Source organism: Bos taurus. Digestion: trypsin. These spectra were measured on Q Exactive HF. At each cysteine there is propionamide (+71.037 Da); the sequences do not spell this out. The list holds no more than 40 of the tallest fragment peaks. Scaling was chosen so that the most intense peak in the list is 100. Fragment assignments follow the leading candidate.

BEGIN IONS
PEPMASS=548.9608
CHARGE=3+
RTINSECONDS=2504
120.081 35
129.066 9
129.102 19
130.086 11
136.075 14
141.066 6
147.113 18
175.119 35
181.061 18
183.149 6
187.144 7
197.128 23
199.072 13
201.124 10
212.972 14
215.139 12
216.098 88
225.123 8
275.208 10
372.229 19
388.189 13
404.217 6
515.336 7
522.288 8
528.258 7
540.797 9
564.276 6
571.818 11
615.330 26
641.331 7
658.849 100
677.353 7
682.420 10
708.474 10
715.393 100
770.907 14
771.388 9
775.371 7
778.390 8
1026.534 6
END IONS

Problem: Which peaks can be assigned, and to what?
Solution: 175.119 y1 +R; 515.336 y4 +ALR; 372.229 y6(2+) +VE; 522.288 y9(2+) +NAD; 571.818 y10(2+) +V; 615.330 y11(2+) +S; 658.849 y12(2+) +S; 715.393 y13(2+) +I; 216.098 b2 +SQ; 1026.534 y9-NH3; 770.907 y14-NH3(2+); 199.072 b2-NH3; 201.124 int(IS)

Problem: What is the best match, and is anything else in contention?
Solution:
- SQISSVNADVEALRR, almost certain, 99%

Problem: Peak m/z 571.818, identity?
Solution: m/z 571.818 is labelled y10(2+), which refers to the last 10 residues (VNADVEALRR), charge 2+.

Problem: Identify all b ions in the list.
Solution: b2.